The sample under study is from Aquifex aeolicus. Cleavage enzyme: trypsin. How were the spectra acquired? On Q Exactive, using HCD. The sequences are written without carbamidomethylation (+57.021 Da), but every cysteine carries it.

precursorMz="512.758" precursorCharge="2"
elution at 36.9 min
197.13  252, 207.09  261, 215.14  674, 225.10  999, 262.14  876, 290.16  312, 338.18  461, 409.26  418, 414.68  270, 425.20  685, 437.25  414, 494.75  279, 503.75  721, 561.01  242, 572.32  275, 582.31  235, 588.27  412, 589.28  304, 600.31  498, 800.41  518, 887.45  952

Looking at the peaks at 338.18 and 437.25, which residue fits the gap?
The separation is 99.07, consistent with valine (V) at residue mass 99.07.

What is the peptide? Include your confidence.
HSLVYYDK
How sure: very high

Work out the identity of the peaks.
b2 225.10 | y7 887.45 | y2 262.14 | p-18^2 503.75 | y3 425.20 | y6 800.41 | b5 600.31 | b3 338.18 | a4 409.26 | b4 437.25 | y4 588.27 | a5 572.32 | b2-18 207.09 | b5-18 582.31

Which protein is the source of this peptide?
Succinate dehydrogenase flavoprotein subunit (frdA, O66855), residues 541 to 548.